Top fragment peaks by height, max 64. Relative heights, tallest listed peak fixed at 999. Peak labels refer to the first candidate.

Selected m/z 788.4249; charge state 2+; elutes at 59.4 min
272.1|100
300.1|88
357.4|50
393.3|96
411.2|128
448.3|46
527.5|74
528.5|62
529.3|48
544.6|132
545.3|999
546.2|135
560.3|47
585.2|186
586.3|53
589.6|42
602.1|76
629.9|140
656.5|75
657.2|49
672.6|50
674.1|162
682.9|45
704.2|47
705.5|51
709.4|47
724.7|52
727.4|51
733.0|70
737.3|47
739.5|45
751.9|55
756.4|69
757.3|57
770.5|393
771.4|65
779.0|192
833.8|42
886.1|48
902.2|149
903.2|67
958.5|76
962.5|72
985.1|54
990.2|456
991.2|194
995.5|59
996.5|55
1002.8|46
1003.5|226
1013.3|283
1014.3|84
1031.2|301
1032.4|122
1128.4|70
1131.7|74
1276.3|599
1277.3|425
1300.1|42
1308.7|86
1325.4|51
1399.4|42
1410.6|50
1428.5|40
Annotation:
448.3  y4
545.3  y5 +P
1003.5  y9
1276.3  y12 +GSE
300.1  b2 +WI
1031.2  b9
1128.4  b10 +P
629.9  y12-H2O²⁺
1013.3  b9-H2O
272.1  a2
674.1  b6 or y6
902.2  b8 or y8
779.0  parent-H2O²⁺
546.2  y5 13C
1014.3  b9-H2O 13C
1032.4  b9 13C
1277.3  y12 13C
Leading candidate: WIGSETDLEPPVVK[Label:13C(6)] [99%]
Calculated mass: 1574.8288 Da; Precursor mass error: +4.1 ppm; Share of listed intensity explained: 52%; Bond coverage: 4 of 13; Precursor neutral mass: 1574.835 Da; Residues whose order the peaks leave open: W1-I2, G3-E5, T6-E9, P11-K14

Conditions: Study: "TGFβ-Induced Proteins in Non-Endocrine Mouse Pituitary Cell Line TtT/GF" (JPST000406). The sample was prepared from Mus musculus. Recorded for this sample: strain: TtT/GF; material: cultured cells; silac mix: vehicle (light) and SB431542 TGFβ receptor I inhibitor (heavy); fraction: fraction 2. The peptides come from proteins digested with trypsin. Run on LTQ Orbitrap. Fragment tolerance: 0.5 m/z.